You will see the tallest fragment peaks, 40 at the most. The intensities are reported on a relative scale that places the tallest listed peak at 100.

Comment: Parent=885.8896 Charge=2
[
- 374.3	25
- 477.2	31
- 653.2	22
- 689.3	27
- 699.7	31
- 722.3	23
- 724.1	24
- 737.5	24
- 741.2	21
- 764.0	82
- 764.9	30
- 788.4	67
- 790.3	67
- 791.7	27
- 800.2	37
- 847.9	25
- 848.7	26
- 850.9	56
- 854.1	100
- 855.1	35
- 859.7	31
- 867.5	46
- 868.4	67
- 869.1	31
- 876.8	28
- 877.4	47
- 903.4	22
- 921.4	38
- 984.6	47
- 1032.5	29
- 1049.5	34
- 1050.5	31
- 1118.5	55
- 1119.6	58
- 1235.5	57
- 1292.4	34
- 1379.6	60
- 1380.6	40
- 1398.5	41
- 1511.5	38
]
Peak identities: y3 +LNK at 374.3, y6 +DEA at 689.3, y7 +T at 790.3, y8 +M at 921.4, y9 +Q at 1049.5, y11 +GE at 1235.5, y12 +G at 1292.4, y13 +S at 1379.6, y14++ +M[+15.9949] at 764.0, b7 at 722.3, y8-H2O at 903.4, y9-NH3 at 1032.5, parent-H2O++ at 876.8, y13 iso1 at 1380.6
Candidate sequences:
1. MLM[+15.9949]SGGEQMTDEALNK (moderate)
2. M[+15.9949]LMSGGEQMTDEALNK (very weak)
Taxon: Ceratopteris richardii
Measured neutral mass: 1769.765 Da

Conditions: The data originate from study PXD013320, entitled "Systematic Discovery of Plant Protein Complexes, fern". The sample was prepared from Ceratopteris richardii. Experimental condition: run type: fraction series; material: frond extract; extract: native extract, size exclusion chromatography. Peptides were generated by digestion with trypsin. The peptides were measured on Orbitrap Fusion. Fragment masses are of low resolution, good to about 0.5 m/z.